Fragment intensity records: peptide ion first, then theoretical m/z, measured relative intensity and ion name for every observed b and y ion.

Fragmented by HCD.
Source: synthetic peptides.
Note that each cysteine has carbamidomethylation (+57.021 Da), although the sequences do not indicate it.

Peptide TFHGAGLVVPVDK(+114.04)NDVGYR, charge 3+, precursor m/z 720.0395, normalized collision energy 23
BEGIN PEAKS
175.12 <30> = y1
249.12 <10> = b2
386.18 <80> = b3
392.21 <50> = b8++
395.20 <80> = y3
441.75 <50> = b9++
483.24 <60> = y7++
490.27 <50> = b10++
494.27 <60> = y4
514.24 <30> = b5
540.76 <60> = y8++
571.26 <10> = b6
609.30 <30> = y5
638.82 <1000> = y10++
684.35 <110> = b7
688.35 <100> = y11++
718.39 <20> = b13++
723.34 <90> = y6
775.41 <10> = b14++
783.41 <380> = b8
822.94 <20> = y14++
832.92 <30> = b15++
858.46 <10> = y15++
882.48 <520> = b9
886.97 <70> = y16++
955.50 <50> = y17++
965.48 <30> = y7
992.50 <20> = b18++
1078.60 <30> = b11
1080.51 <120> = y8
1179.58 <40> = y9
1193.63 <30> = b12
1276.63 <260> = y10
1375.70 <10> = y11
END PEAKS

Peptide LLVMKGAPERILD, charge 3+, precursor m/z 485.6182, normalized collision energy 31
BEGIN PEAKS
227.18 <620> = b2
258.66 <20> = y4++
326.24 <70> = b3
360.21 <20> = y3
371.71 <230> = y6++
405.75 <20> = b8++
457.28 <20> = b4
470.27 <10> = b9++
499.79 <1000> = y9++
516.31 <360> = y4
565.31 <530> = y10++
614.84 <830> = y11++
642.40 <40> = b6
645.36 <170> = y5
671.38 <450> = y12++
713.44 <80> = b7
742.41 <720> = y6
813.45 <120> = y7
870.47 <900> = y8
939.53 <80> = b9
998.56 <250> = y9
1129.60 <50> = y10
END PEAKS

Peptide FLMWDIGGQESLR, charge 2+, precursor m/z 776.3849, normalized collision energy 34
BEGIN PEAKS
175.12 <180> = y1
261.16 <820> = b2
288.20 <30> = y2
375.24 <130> = y3
392.20 <80> = b3
504.28 <60> = y4
578.28 <20> = b4
632.34 <20> = y5
689.36 <200> = y6
693.31 <30> = b5
746.38 <1000> = y7
859.46 <730> = y8
974.49 <770> = y9
1160.57 <620> = y10
1291.61 <390> = y11
1404.69 <20> = y12
END PEAKS

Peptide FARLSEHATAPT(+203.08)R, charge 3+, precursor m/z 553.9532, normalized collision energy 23
BEGIN PEAKS
175.12 <20> = y1
288.65 <20> = y3++
421.22 <820> = b7++
456.74 <1000> = b8++
478.74 <70> = y7++
479.25 <80> = y2
507.26 <490> = b9++
542.78 <650> = b10++
576.30 <690> = y3
647.34 <260> = y4
704.37 <160> = b6
748.38 <750> = y5
819.42 <400> = y6
841.43 <80> = b7
END PEAKS

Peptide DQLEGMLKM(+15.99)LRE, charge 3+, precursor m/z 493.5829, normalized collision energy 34
BEGIN PEAKS
148.06 <120> = y1
244.09 <750> = b2
304.16 <70> = y2
346.69 <140> = y5++
357.18 <50> = b3
403.23 <210> = y6++
417.25 <120> = y3
468.75 <100> = y7++
497.26 <920> = y8++
561.79 <830> = y9++
564.28 <240> = y4
618.33 <1000> = y10++
692.38 <210> = y5
805.46 <120> = y6
936.50 <20> = y7
993.52 <80> = y8
END PEAKS

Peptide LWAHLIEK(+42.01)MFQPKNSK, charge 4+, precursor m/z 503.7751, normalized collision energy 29
BEGIN PEAKS
147.11 <130> = y1
300.17 <80> = b2
490.26 <90> = y8++
508.27 <110> = b4
517.30 <100> = b8++
547.96 <510> = y13+++
571.64 <630> = y14+++
573.34 <700> = y5
575.31 <130> = y9++
621.35 <270> = b5
633.67 <1000> = y15+++
639.83 <320> = y10++
696.37 <300> = y11++
734.43 <100> = b6
752.91 <350> = y12++
821.44 <110> = y13++
848.46 <240> = y7
856.96 <90> = y14++
979.50 <100> = y8
END PEAKS

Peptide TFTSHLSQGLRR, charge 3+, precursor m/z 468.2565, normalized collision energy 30
BEGIN PEAKS
175.12 <90> = y1
249.12 <90> = b2
358.71 <30> = y6++
415.25 <70> = y7++
483.78 <110> = y8++
527.30 <280> = y9++
577.82 <1000> = y10++
651.36 <120> = y11++
716.42 <10> = y6
END PEAKS

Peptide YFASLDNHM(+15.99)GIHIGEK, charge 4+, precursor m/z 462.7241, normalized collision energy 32
BEGIN PEAKS
147.11 <420> = y1
276.16 <120> = y2
292.16 <140> = y5++
311.14 <430> = b2
333.18 <1000> = y3
377.22 <30> = y7++
382.18 <30> = b3
384.53 <90> = y10+++
422.87 <30> = y11+++
446.26 <740> = y4
450.73 <90> = y8++
460.56 <220> = y12+++
489.57 <220> = y13+++
513.25 <90> = y14+++
519.26 <410> = y9++
576.28 <430> = y10++
583.32 <530> = y5
633.80 <860> = y11++
690.34 <600> = y12++
733.86 <940> = y13++
753.43 <520> = y7
769.38 <270> = y14++
811.36 <140> = b7
900.46 <250> = y8
1037.52 <80> = y9
1266.59 <20> = y11
END PEAKS

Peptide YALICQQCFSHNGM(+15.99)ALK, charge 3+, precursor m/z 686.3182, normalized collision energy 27
BEGIN PEAKS
147.11 <70> = y1
235.11 <630> = b2
260.20 <40> = y2
331.23 <30> = y3
348.19 <400> = b3
461.28 <40> = b4
478.27 <10> = y4
535.29 <40> = y5
590.77 <40> = y10++
649.33 <60> = y6
654.79 <70> = y11++
718.82 <90> = y12++
786.39 <50> = y7
790.34 <110> = b13++
798.84 <1000> = y13++
855.38 <550> = y14++
873.42 <70> = y8
911.92 <400> = y15++
947.44 <160> = y16++
1020.49 <30> = y9
1180.52 <60> = y10
1308.58 <30> = y11
END PEAKS

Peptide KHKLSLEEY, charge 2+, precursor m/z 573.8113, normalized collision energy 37
BEGIN PEAKS
182.08 <1000> = y1
266.16 <620> = b2
297.69 <20> = b5++
311.12 <50> = y2
354.23 <90> = b6++
394.26 <70> = b3
418.75 <150> = b7++
440.17 <10> = y3
483.27 <90> = b8++
507.34 <90> = b4
509.76 <10> = y8++
594.37 <90> = b5
707.46 <80> = b6
836.50 <140> = b7
881.46 <60> = y7
965.54 <60> = b8
1018.52 <60> = y8
END PEAKS

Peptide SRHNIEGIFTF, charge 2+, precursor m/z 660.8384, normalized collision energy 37
BEGIN PEAKS
166.09 <430> = y1
244.14 <80> = b2
267.13 <430> = y2
304.67 <120> = b5++
369.19 <140> = b6++
381.20 <70> = b3
397.70 <720> = b7++
414.20 <20> = y3
454.24 <80> = b8++
495.24 <170> = b4
608.33 <100> = b5
737.37 <260> = b6
794.39 <1000> = b7
907.47 <520> = b8
1054.54 <120> = b9
END PEAKS

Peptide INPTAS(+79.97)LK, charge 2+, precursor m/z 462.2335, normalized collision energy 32
BEGIN PEAKS
147.11 <520> = y1
228.13 <780> = b2
260.20 <180> = y2
348.67 <450> = y6++
498.23 <60> = y4
599.28 <110> = y5
696.33 <1000> = y6
810.38 <90> = y7
END PEAKS

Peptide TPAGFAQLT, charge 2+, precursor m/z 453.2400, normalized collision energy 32
BEGIN PEAKS
120.07 <1000> = y1
199.11 <130> = b2
233.15 <190> = y2
327.17 <140> = b4
474.23 <470> = b5
545.27 <370> = b6
673.33 <330> = b7
END PEAKS

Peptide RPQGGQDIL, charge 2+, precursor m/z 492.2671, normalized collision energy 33
BEGIN PEAKS
132.10 <110> = y1
245.19 <30> = y2
254.16 <80> = b2
312.66 <30> = b6++
370.18 <100> = b7++
382.22 <70> = b3
426.72 <20> = b8++
439.24 <10> = b4
496.26 <30> = b5
624.32 <80> = b6
739.35 <1000> = b7
852.43 <120> = b8
END PEAKS